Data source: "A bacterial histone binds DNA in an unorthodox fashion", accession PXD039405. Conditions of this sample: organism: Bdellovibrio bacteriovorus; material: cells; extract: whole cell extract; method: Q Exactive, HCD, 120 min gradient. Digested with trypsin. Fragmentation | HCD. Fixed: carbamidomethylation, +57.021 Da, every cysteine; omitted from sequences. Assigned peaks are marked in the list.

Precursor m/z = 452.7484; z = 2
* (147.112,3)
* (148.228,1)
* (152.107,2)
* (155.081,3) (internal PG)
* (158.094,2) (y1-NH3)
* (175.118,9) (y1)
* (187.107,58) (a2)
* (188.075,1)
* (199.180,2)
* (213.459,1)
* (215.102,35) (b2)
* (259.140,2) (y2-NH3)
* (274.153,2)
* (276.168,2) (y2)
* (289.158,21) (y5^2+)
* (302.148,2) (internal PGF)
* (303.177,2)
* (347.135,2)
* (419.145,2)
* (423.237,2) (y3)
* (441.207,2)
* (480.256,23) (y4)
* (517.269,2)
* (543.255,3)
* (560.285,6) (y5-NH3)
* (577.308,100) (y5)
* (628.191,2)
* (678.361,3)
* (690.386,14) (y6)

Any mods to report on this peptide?
No reportable modification.

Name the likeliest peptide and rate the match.
DVLPGFTR
Est. probability: 99%
Close rivals: -

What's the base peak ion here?
Identity of m/z 577.308: y5 - the last 5 residues (PGFTR), charge 1+.

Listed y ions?
y1, y2, y3, y4, y5 and y6.

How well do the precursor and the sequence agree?
Calculated m/z 452.7480 implies an error of +0.9 ppm.